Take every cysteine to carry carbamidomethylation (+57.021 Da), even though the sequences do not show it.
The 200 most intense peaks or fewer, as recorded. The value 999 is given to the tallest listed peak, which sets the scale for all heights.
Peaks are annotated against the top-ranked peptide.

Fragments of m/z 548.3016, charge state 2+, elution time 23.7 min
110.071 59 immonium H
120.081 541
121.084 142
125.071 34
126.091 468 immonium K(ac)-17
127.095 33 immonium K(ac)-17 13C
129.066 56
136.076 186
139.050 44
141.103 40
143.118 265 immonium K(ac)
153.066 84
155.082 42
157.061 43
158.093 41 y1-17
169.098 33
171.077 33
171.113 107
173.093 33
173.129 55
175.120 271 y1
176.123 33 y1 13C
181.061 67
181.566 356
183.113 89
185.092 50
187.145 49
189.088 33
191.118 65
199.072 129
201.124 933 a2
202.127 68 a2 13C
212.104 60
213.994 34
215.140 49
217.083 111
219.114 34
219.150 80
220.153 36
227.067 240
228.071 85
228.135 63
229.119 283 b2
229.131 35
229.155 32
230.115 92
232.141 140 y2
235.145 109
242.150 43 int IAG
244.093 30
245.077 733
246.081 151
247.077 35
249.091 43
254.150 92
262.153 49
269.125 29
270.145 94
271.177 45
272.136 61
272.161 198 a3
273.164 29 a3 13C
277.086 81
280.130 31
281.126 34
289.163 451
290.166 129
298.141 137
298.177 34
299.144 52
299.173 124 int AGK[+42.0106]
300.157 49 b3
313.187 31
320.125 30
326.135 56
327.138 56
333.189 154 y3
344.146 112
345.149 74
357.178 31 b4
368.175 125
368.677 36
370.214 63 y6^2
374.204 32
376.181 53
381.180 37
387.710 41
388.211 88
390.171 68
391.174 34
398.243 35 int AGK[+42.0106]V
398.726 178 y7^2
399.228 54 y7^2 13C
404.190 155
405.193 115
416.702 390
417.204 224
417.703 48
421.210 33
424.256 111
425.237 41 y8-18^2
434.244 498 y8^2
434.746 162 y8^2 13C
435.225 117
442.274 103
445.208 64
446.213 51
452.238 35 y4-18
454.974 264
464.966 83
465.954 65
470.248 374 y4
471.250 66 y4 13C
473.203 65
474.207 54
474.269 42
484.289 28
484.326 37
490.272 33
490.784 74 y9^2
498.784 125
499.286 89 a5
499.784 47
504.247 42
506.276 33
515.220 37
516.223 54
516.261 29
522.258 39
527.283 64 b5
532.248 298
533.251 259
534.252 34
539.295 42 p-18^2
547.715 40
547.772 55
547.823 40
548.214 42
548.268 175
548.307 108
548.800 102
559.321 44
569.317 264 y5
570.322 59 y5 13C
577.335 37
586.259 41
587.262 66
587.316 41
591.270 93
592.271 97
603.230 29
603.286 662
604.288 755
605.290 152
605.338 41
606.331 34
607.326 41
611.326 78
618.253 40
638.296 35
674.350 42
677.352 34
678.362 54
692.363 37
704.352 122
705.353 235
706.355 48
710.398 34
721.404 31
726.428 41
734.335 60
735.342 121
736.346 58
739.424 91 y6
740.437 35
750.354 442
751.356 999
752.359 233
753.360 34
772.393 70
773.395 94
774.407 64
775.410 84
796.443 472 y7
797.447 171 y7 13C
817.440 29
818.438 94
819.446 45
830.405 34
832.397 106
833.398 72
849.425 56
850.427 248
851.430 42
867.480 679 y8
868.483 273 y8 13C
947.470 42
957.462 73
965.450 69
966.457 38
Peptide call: DIAGK[+42.0106]VHTGR
Probability correct: 0.99
Other possibilities: none
Calculated mass: 1094.5833 Da | Backbone bonds with an ion: 9 of 9 | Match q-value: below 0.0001 | Taxon: Saccharomyces cerevisiae | Neutral mass: 1094.589 Da | Residues the ladder does not order: none
Likely also present: EDVFAQDNR, charge 2, m/z 547.25; its peaks: 245.077 b2, 289.163 y2, 344.146 b3, 404.190 y3, 532.248 y4, 603.286 y5, 750.354 y6, 849.425 y7

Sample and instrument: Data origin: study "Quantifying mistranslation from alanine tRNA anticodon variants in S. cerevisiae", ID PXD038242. Taxonomy: Saccharomyces cerevisiae. Sample conditions: material: cells; medium: medium lacking leucine and uracil. Proteins were subjected to digestion with trypsin. Fragmentation was carried out by HCD, with Orbitrap Eclipse as the instrument.